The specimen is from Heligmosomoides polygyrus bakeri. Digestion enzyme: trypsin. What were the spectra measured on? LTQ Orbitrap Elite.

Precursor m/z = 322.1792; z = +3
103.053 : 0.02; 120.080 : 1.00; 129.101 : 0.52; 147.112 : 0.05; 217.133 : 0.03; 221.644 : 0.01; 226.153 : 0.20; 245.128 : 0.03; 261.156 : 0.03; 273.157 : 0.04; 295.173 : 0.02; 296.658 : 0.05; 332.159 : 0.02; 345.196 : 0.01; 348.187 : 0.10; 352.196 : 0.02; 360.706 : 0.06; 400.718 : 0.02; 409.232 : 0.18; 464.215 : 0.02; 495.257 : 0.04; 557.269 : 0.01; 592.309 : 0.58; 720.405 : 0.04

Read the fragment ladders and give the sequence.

Precursor: m/z 322.1792; charge: 3+; neutral mass: 963.516 Da.

y ladder (C-terminus first), start = water + proton (19.018):
y1 147.112: +128.094 = K
y2 261.156: +114.044 = N
y3 348.187: +87.031 = S
y4 495.257: +147.070 = F
y5 592.309: +97.052 = P
y6 720.405: +128.096 = K
Gap from the last y ion to MH+: 244.12 = tentatively F + P, or L/I + M, order unknown

Result: [gap 244.12]KPFSNK, incomplete where a mass is shown.

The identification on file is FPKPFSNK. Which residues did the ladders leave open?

244.12 Da is FP, whose residues add up to 244.121.
Peptide mass: 963.518 Da (calculated).

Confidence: 99%
Interpreted peaks: 147.11: y(1), 261.16: y(2), 348.19: y(3), 495.26: y(4), 592.31: y(5), 296.66: y(5)²⁺, 720.41: y(6), 360.71: y(6)²⁺, 409.23: y(7)²⁺, 273.16: y(7)³⁺, 245.13: b(2), 129.10: y(1)-H2O, 352.20: y(6)-NH3²⁺, 400.72: y(7)-NH3²⁺, 217.13: a(2), 332.16: internal PFS, 120.08: imm(F)